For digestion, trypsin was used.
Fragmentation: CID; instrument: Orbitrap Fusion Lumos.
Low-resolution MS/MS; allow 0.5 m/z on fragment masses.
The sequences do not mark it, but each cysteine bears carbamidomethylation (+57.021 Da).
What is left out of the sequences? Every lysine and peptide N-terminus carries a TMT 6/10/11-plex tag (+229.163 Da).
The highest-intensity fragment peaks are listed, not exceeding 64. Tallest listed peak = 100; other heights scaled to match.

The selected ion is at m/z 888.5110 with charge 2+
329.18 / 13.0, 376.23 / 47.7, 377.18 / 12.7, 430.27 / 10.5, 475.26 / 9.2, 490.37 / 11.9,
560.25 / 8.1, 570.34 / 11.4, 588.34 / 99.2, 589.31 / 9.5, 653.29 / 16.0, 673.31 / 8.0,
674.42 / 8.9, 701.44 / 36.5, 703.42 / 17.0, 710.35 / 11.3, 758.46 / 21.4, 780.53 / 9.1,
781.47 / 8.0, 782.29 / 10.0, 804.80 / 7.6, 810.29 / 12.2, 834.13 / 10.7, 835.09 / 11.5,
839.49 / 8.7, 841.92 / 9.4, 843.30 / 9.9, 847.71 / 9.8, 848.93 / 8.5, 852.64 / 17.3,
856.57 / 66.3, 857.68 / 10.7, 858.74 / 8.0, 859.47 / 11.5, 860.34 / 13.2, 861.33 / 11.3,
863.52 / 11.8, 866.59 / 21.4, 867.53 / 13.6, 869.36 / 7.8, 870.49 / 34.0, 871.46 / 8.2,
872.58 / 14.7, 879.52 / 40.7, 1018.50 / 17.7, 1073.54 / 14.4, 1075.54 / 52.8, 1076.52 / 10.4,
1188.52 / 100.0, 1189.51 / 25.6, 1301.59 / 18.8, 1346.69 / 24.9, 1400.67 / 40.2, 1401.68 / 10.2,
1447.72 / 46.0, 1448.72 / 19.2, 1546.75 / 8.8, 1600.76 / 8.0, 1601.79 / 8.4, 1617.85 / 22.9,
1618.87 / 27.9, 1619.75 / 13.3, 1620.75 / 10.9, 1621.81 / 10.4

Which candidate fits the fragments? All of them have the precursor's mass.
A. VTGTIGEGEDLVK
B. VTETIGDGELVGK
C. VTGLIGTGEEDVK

The peptide is VTGTIGEGEDLVK (A).

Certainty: 99%
Annotation: 376.23 y1, 475.26 y2, 703.42 y4, 1018.50 y7, 1075.54 y8, 1346.69 y11, 1447.72 y12, 329.18 b1, 430.27 b2, 701.44 b5, 758.46 b6, 1073.54 b9, 1301.59 b11, 1400.67 b12, 869.36 b7-H2O, 560.25 a4, 673.31 a5, 859.47 a7, 570.34 b4-H2O or y3-H2O, 588.34 y3 or b4, 1188.52 b10 or y9, 879.52 precursor-H2O^2, 377.18 y1 isotope, 1076.52 y8 isotope, 1401.68 b12 isotope, 1448.72 y12 isotope